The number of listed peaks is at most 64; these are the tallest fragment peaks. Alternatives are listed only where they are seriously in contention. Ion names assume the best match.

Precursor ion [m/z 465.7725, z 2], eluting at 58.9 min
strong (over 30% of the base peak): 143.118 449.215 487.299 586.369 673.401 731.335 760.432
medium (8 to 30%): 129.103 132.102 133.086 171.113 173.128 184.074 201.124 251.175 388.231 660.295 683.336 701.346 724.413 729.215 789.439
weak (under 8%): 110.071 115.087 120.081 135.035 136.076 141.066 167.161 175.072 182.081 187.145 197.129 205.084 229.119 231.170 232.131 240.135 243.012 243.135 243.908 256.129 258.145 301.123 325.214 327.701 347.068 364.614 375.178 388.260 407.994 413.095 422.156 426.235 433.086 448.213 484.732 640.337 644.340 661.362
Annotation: 232.131 -> y_2; 388.231 -> y_3; 487.299 -> y_4; 586.369 -> y_5; 673.401 -> y_6; 760.432 -> y_7; 171.113 -> b_2; 258.145 -> b_3; 240.135 -> b_3-H2O; 426.235 -> b_5-H2O; 143.118 -> a_2; 173.128 -> int. LS-CO; 175.072 -> int. SS; 201.124 -> int. LS
First choice: GLSSVVRNV (prob. 99%)
Modifications: none
Formula: C39H71N13O13
Calculated monoisotopic mass: 929.5294 Da
Mass error: +1.1 ppm
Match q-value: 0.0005
Neutral mass: 929.530 Da

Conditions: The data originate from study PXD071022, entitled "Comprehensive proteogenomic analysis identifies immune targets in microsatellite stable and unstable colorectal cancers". Source species: Homo sapiens. Recorded for this sample: material: primary tumor tissue (colon); clinical group: colorectal adenocarcinoma; extract: HLA class I peptides (W6/32 immunoprecipitation). A protease was not used on the sample before the peptides were measured. The peptides were measured on Orbitrap Ascend.